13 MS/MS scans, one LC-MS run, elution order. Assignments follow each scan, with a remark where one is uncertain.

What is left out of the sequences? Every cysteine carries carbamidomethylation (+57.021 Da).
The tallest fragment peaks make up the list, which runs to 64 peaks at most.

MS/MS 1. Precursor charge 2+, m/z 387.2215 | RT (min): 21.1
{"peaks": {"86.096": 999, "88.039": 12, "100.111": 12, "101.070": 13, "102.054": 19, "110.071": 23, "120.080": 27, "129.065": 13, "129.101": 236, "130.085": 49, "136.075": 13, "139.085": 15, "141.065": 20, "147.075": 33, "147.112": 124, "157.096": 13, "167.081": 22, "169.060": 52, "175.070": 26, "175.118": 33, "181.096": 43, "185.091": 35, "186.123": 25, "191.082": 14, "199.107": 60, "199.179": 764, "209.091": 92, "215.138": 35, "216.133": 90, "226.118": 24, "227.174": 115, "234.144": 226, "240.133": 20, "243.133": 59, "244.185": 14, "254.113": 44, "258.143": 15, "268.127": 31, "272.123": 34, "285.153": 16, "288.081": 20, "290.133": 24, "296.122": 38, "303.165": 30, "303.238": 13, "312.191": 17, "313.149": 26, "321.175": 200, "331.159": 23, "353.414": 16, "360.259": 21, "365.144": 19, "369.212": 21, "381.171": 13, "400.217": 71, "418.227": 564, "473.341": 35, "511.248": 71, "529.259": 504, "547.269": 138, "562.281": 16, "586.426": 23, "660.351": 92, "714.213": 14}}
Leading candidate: LIEPSSK
Estimated confidence: 0.98
Ion assignments: 147.112 y1 +K | 234.144 y2 +S | 321.175 y3 +S | 418.227 y4 +P | 547.269 y5 +E | 660.351 y6 +I | 227.174 b2 +LI | 129.101 y1-H2O | 130.085 y1-NH3 | 216.133 y2-H2O | 303.165 y3-H2O | 400.217 y4-H2O | 529.259 y5-H2O | 199.179 a2 | 147.075 int. SS-CO | 157.096 int. PS-CO | 167.081 int. PS-H2O | 175.070 int. SS | 185.091 int. PS | 215.138 int. IE-CO | 243.133 int. IE | 254.113 int. PSS-H2O | 272.123 int. PSS | 86.096 immonium L/I | 102.054 immonium E

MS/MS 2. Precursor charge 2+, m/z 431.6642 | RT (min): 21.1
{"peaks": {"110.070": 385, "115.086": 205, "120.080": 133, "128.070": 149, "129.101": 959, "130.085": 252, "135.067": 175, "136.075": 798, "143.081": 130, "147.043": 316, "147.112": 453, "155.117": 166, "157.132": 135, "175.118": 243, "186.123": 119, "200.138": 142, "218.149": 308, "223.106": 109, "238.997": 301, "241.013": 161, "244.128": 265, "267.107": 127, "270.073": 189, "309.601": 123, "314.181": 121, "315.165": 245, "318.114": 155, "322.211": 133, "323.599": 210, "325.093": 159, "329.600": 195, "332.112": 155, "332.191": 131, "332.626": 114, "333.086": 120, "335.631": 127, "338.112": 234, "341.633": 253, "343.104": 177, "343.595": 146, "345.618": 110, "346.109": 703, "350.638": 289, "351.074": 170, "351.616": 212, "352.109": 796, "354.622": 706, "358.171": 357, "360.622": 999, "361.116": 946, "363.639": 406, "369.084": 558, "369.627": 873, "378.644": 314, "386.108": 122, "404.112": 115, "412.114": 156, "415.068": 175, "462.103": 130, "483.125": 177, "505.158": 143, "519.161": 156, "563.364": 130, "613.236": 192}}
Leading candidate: unknown

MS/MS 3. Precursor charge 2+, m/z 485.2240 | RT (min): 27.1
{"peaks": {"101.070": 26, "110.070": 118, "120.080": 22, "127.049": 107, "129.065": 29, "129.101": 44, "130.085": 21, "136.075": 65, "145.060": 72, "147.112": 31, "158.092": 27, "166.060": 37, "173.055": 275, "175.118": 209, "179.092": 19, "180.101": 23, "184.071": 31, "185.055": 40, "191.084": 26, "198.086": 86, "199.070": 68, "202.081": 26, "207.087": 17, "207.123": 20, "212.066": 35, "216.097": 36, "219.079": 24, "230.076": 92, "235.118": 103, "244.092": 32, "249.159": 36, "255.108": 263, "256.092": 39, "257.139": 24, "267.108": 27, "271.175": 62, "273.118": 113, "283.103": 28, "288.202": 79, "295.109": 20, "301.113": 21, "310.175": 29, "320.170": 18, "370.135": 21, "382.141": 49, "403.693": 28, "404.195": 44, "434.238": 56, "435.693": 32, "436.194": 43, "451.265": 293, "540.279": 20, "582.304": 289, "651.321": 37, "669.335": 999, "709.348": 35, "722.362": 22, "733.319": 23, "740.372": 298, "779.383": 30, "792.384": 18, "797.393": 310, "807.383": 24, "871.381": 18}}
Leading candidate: none found

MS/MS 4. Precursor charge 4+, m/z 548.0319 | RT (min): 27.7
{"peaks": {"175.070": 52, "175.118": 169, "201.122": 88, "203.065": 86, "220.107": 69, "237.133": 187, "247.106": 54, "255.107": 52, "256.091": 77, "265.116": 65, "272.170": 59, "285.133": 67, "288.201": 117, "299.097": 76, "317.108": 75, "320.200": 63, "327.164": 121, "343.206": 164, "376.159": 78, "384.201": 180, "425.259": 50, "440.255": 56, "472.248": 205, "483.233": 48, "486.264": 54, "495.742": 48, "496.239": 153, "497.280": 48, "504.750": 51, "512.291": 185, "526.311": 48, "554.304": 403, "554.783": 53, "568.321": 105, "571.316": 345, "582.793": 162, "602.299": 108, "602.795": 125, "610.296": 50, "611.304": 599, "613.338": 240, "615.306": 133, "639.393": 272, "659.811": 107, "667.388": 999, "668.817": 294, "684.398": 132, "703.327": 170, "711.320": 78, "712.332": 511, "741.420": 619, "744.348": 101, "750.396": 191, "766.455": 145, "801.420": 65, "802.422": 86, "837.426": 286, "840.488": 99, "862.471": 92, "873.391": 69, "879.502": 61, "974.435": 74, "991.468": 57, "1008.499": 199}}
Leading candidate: none found

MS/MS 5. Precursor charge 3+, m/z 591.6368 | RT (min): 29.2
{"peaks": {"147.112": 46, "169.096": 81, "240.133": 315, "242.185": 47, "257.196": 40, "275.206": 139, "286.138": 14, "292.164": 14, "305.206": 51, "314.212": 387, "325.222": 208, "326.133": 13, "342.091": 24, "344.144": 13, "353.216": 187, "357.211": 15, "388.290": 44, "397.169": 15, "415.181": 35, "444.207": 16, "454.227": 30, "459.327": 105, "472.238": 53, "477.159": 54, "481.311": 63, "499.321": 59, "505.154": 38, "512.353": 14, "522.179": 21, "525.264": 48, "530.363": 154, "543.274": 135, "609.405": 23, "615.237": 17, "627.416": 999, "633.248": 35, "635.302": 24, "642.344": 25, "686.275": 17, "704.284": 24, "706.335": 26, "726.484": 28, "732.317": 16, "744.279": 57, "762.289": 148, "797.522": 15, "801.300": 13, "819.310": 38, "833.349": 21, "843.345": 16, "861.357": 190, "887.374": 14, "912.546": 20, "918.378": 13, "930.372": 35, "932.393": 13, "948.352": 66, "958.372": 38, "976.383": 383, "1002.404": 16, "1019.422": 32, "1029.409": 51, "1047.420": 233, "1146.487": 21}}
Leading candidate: no reliable match

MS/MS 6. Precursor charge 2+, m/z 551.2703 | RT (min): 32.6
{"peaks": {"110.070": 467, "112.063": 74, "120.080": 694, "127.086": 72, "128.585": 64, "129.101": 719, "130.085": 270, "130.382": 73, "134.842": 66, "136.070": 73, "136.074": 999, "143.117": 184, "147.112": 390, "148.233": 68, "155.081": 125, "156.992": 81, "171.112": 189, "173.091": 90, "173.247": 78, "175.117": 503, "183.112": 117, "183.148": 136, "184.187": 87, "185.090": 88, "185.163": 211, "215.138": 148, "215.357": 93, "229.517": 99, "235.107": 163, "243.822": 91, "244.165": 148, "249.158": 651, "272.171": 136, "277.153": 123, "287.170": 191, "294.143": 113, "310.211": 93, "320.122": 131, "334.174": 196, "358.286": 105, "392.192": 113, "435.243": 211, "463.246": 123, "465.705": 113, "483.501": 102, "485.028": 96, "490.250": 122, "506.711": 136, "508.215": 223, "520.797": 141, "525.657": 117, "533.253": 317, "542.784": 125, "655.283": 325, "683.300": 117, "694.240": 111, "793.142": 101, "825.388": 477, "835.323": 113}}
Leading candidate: YLGIFSNCK
Estimated confidence: 0.80
Ion assignments: 147.112 y1 +K | 508.215 y4 +SNC | 655.283 y5 +F | 825.388 y7 +GI | 277.153 b2 +YL | 334.174 b3 +G | 129.101 y1-H2O | 130.085 y1-NH3 | 249.158 a2 | 120.080 immonium F | 136.074 immonium Y

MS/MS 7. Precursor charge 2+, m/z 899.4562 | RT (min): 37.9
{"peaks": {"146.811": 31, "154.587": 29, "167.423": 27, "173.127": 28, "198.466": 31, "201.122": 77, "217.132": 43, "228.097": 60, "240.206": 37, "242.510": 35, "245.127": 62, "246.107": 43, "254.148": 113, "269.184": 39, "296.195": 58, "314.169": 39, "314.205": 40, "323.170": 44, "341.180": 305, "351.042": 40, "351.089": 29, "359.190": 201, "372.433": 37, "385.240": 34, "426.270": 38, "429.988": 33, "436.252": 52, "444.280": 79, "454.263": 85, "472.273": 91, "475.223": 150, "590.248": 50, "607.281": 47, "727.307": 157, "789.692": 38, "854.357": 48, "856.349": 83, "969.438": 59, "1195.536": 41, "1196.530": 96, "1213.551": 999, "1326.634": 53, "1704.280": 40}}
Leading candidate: none found

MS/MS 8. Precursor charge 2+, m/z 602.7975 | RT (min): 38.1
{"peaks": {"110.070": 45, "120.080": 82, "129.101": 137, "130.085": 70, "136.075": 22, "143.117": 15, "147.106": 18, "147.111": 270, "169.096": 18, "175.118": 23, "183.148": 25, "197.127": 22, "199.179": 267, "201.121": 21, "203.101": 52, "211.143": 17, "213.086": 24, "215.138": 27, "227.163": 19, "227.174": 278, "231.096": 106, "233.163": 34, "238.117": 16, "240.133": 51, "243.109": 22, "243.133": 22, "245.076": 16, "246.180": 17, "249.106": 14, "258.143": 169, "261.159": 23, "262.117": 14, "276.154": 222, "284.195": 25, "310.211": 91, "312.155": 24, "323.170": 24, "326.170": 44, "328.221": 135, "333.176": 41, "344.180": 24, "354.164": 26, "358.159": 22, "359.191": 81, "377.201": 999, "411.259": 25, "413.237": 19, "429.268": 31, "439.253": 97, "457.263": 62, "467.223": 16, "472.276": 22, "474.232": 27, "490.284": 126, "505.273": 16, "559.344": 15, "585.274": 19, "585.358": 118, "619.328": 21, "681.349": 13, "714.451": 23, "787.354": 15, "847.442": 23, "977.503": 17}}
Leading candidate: EDILDTLEEK
Estimated confidence: 0.70
Ion assignments: 147.111 y1 +K | 276.154 y2 +E | 619.328 y5 +TLE | 847.442 y7 +LD | 245.076 b2 +ED | 358.159 b3 +I | 129.101 y1-H2O | 130.085 y1-NH3 | 258.143 y2-H2O

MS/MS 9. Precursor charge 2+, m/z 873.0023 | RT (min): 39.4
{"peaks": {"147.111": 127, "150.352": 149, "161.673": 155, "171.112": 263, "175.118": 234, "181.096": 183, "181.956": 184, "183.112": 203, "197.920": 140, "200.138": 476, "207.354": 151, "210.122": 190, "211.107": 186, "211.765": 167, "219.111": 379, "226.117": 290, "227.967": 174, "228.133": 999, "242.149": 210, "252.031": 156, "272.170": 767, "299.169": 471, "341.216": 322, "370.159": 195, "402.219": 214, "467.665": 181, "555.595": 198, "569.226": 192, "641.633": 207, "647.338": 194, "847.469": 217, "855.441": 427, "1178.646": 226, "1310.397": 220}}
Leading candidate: unassigned

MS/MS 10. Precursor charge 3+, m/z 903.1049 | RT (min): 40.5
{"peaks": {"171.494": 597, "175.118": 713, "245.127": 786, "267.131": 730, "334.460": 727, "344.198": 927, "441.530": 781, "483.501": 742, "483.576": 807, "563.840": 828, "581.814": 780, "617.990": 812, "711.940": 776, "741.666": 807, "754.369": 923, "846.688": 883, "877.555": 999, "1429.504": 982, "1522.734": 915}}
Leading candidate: no confident match

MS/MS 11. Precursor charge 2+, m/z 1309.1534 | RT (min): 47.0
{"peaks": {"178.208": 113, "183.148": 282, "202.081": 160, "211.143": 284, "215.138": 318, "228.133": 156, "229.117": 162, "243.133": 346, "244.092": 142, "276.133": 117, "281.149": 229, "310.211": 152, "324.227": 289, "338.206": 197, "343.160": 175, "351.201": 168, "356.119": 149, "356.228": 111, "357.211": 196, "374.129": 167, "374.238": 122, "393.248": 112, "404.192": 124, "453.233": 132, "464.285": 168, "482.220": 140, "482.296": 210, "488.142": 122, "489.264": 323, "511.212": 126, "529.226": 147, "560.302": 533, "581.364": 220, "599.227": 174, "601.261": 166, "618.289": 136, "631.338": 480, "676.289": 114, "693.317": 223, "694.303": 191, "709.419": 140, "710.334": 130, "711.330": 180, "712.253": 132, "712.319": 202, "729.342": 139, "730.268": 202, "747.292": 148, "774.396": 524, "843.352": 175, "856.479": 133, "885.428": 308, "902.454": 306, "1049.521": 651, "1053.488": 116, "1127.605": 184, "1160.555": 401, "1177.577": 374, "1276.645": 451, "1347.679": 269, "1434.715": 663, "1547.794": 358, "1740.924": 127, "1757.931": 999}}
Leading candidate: not identified

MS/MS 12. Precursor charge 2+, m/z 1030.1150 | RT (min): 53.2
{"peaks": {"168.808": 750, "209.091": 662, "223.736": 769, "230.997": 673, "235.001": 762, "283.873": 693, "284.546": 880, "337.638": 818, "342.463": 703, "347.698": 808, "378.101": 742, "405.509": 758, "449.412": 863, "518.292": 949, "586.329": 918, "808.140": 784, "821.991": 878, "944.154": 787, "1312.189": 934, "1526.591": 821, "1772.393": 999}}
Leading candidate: no reliable match

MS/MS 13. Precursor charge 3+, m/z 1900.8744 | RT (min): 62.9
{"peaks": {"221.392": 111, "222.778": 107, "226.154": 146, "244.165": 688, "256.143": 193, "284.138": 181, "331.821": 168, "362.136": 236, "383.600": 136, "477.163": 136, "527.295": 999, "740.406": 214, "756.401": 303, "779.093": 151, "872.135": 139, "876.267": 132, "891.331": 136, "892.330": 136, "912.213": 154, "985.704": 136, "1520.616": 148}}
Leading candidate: none found

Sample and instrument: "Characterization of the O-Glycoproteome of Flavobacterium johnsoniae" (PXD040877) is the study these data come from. This one is from Flavobacterium johnsoniae UW101. Recorded for this sample: strain: UW101; material: soluble fraction; extract: SDS-PAGE gel bands, trypsin digest. Peptides were generated by digestion with trypsin. MS used: Orbitrap Fusion Lumos.